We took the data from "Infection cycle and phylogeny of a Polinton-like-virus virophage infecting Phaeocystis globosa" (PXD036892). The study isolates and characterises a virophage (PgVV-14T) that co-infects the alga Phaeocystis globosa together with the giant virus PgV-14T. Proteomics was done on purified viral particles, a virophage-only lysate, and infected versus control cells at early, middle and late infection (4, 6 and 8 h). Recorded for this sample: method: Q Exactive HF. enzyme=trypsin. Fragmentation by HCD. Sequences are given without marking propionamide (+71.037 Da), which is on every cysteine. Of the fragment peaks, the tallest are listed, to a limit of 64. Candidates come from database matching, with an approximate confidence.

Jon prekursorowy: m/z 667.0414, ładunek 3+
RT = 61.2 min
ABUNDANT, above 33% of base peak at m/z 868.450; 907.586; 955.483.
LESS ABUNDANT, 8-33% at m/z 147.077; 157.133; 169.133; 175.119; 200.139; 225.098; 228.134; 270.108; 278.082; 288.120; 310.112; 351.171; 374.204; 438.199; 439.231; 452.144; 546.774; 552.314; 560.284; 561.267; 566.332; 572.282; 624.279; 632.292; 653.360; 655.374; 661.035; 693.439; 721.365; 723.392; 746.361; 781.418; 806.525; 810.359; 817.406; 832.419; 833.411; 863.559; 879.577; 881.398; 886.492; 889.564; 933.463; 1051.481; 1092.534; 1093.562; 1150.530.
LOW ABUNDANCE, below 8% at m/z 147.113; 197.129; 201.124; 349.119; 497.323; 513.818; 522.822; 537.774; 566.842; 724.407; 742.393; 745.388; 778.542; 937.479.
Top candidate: NLIRPVLTHSSQTIYTR
Confidence in the match: 99%
Theoretical neutral mass: 1998.1011 Da
Explained intensity: 50%
Bonds covered: 12 of 16
Order taken from the database: N1-L2, I3-R4, P5-V6, Y15-T16
Fragment annotation:
175.119  y1
439.231  y3
552.314  y4
653.360  y5
781.418  y6
868.450  y7
955.483  y8
1092.534  y9
546.774  y9++
886.492  y15++
228.134  b2
497.323  b4
693.439  b6
806.525  b7
522.822  b9++
566.332  b10++
724.407  b13++
937.479  y8-H2O
537.774  y9-H2O++
889.564  b8-H2O
513.818  b9-H2O++
200.139  a2
661.035  prec-H2O+++
169.133  int PV-CO
197.129  int PV
225.098  int HS